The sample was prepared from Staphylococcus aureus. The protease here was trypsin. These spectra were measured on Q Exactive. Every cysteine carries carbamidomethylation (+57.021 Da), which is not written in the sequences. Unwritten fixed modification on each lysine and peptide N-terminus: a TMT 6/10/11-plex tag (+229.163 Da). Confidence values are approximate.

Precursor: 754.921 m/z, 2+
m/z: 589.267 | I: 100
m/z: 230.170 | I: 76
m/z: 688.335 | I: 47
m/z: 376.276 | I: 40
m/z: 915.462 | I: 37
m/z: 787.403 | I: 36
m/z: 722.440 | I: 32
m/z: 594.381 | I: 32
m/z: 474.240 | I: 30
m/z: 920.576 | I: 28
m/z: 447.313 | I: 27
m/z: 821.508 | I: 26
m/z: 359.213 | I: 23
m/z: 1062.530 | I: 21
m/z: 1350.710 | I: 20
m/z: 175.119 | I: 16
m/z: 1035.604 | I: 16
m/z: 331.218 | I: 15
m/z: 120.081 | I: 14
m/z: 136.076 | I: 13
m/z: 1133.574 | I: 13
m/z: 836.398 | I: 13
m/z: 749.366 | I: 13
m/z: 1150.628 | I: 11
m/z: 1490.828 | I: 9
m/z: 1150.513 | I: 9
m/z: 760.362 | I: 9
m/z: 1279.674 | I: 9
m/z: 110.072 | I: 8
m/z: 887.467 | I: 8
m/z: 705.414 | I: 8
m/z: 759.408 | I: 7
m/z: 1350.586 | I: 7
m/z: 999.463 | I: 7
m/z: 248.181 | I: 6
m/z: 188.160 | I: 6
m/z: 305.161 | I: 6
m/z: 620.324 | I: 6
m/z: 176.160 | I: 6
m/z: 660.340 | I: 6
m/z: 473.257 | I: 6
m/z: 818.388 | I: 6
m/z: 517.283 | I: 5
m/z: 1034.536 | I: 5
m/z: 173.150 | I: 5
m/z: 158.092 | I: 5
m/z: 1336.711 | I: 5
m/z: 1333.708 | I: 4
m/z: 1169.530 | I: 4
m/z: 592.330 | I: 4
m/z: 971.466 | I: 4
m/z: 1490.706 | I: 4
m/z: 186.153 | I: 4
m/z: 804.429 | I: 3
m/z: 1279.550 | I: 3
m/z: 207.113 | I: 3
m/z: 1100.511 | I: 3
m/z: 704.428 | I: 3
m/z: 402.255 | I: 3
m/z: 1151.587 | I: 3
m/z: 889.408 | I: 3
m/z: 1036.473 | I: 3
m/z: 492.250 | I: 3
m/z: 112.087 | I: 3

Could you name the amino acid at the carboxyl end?
Lysine (K)

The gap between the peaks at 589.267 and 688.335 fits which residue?
The match is valine (V): gap 99.068, residue mass 99.068.

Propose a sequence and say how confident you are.
EDDVVQFAK [0.99]

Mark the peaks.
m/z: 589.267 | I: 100 b3
m/z: 230.170 | I: 76 cleaved tag
m/z: 688.335 | I: 47 b4
m/z: 376.276 | I: 40 y1
m/z: 915.462 | I: 37 b6
m/z: 787.403 | I: 36 b5
m/z: 722.440 | I: 32 y4
m/z: 594.381 | I: 32 y3
m/z: 474.240 | I: 30 b2
m/z: 920.576 | I: 28 y6
m/z: 447.313 | I: 27 y2
m/z: 821.508 | I: 26 y5
m/z: 359.213 | I: 23 b1
m/z: 1062.530 | I: 21 b7
m/z: 1350.710 | I: 20 unknown
m/z: 175.119 | I: 16 unknown
m/z: 1035.604 | I: 16 y7
m/z: 331.218 | I: 15 a1
m/z: 120.081 | I: 14 immonium F
m/z: 136.076 | I: 13 unknown
m/z: 1133.574 | I: 13 b8
m/z: 836.398 | I: 13 unknown
m/z: 749.366 | I: 13 unknown
m/z: 1150.628 | I: 11 y8
m/z: 1490.828 | I: 9 unknown
m/z: 1150.513 | I: 9 unknown
m/z: 760.362 | I: 9 unknown
m/z: 1279.674 | I: 9 unknown
m/z: 110.072 | I: 8 unknown
m/z: 887.467 | I: 8 a6
m/z: 705.414 | I: 8 y4-NH3
m/z: 759.408 | I: 7 a5
m/z: 1350.586 | I: 7 unknown
m/z: 999.463 | I: 7 unknown
m/z: 248.181 | I: 6 unknown
m/z: 188.160 | I: 6 unknown
m/z: 305.161 | I: 6 unknown
m/z: 620.324 | I: 6 unknown
m/z: 176.160 | I: 6 unknown
m/z: 660.340 | I: 6 a4
m/z: 473.257 | I: 6 unknown
m/z: 818.388 | I: 6 unknown
m/z: 517.283 | I: 5 unknown
m/z: 1034.536 | I: 5 a7
m/z: 173.150 | I: 5 unknown
m/z: 158.092 | I: 5 unknown
m/z: 1336.711 | I: 5 unknown
m/z: 1333.708 | I: 4 unknown
m/z: 1169.530 | I: 4 unknown
m/z: 592.330 | I: 4 unknown
m/z: 971.466 | I: 4 unknown
m/z: 1490.706 | I: 4 unknown
m/z: 186.153 | I: 4 unknown
m/z: 804.429 | I: 3 unknown
m/z: 1279.550 | I: 3 unknown
m/z: 207.113 | I: 3 unknown
m/z: 1100.511 | I: 3 unknown
m/z: 704.428 | I: 3 y4-H2O
m/z: 402.255 | I: 3 unknown
m/z: 1151.587 | I: 3 unknown
m/z: 889.408 | I: 3 unknown
m/z: 1036.473 | I: 3 unknown
m/z: 492.250 | I: 3 unknown
m/z: 112.087 | I: 3 unknown

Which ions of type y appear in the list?
y1, y2, y3, y4, y5, y6, y7 and y8.